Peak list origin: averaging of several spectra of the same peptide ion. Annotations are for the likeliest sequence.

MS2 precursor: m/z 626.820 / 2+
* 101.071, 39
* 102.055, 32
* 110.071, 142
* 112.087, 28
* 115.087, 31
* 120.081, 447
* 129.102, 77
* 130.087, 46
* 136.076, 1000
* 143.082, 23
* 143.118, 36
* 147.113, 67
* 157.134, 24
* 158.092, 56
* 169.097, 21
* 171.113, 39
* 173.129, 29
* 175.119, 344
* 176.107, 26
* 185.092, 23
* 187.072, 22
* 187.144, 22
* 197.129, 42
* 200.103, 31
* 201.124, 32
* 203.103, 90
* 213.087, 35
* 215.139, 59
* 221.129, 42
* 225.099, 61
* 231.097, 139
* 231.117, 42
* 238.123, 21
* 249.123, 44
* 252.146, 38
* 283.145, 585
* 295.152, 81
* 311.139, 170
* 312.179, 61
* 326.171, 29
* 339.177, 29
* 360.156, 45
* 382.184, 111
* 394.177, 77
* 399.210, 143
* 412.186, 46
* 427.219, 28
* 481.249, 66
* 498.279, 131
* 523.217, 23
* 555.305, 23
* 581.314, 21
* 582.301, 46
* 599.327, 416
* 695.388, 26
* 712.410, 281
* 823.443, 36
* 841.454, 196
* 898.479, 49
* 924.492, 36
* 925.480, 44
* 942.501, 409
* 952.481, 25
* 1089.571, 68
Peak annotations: 175.119: y(1); 312.179: y(2); 399.210: y(3); 498.279: y(4); 599.327: y(5); 712.410: y(6); 841.454: y(7); 942.501: y(8); 1089.571: y(9); 311.139: b(2); 412.186: b(3); 158.092: y(1)-NH3; 295.152: y(2)-NH3; 382.184: y(3)-NH3; 481.249: y(4)-NH3; 581.314: y(5)-H2O; 582.301: y(5)-NH3; 695.388: y(6)-NH3; 823.443: y(7)-H2O; 924.492: y(8)-H2O; 925.480: y(8)-NH3; 394.177: b(3)-H2O; 523.217: b(4)-H2O; 283.145: a(2); 173.129: int TV-CO; 187.144: int IT-CO; 197.129: int IT-H2O; 201.124: int TV; 203.103: int TE-CO; 213.087: int TE-H2O; 215.139: int IT; 221.129: int FT-CO; 225.099: int SH; 231.097: int TE; 231.117: int FT-H2O; 249.123: int FT; 102.055: E immonium; 110.071: H immonium; 112.087: R-NH3 immonium; 120.081: F immonium; 136.076: Y immonium
Proposed peptides: {"YFTEITVSHR": "99%"}
Modified residues: none; Theoretical neutral mass: 1251.6248 Da; Share of listed intensity explained: 88%; Protein: Cyclic di-GMP phosphodiesterase PdeH (pdeH, P37646); Residues the ladder does not order: none

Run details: The biological source of the sample is Escherichia coli. The method of fragmentation was HCD.